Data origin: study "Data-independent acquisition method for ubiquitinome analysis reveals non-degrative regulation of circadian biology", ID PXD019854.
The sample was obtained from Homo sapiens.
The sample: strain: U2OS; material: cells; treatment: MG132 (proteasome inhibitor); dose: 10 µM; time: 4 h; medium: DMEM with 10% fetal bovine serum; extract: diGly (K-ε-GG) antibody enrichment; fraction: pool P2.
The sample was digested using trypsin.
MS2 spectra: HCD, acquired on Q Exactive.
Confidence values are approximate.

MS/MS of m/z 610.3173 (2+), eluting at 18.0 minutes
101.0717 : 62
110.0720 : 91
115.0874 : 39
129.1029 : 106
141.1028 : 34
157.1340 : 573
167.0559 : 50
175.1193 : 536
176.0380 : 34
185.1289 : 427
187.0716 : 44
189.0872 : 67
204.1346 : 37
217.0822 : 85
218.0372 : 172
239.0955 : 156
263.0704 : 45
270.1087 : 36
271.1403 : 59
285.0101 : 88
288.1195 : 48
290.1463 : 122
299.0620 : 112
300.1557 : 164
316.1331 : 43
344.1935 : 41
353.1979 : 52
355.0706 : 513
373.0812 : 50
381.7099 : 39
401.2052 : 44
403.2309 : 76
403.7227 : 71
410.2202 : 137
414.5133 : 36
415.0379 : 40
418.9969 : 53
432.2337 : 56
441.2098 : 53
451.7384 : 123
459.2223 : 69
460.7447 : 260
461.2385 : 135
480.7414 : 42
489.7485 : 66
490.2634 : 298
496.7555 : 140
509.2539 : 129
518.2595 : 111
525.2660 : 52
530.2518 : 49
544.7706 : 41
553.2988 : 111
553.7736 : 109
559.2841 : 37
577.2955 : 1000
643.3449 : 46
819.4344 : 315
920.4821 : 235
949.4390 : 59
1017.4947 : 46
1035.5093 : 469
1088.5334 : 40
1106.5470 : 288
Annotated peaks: y1 +R (175.1193) | y2 +D (290.1463) | y3 +I (403.2309) | y4 +S (490.2634) | y5 +S (577.2955) | y6 +K(+114.04) (819.4344) | y6++ (410.2202) | y7 +T (920.4821) | y7++ (460.7447) | y8 +D (1035.5093) | y8++ (518.2595) | y9 +A (1106.5470) | y9++ (553.7736) | b2 +IA (185.1289) | b3 +D (300.1557) | b4 +T (401.2052) | b5 +K(+114.04) (643.3449) | y5-H2O (559.2841) | y7-H2O++ (451.7384) | y8-H2O (1017.4947) | y8-H2O++ (509.2539) | y9-H2O (1088.5334) | y9-H2O++ (544.7706) | a2 (157.1340) | int AD (187.0716) | int DT-CO (189.0872) | int DT (217.0822) | int ADT-H2O (270.1087) | int ADT (288.1195) | int TK(+114.04) (344.1935) | int DTK(+114.04)-H2O (441.2098) | int DTK(+114.04) (459.2223)
First choice: IADTK(+114.04)SSIDR
Estimated confidence: confident
PTMs: a diglycine remnant of ubiquitin on K5
Intensity explained: 69%
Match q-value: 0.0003
Source protein: Disheveled-associated activator of morphogenesis 2 (DAAM2, Q86T65)
Residues: 828-837
Precursor neutral mass: 1218.620 Da
Order not shown by the fragments: none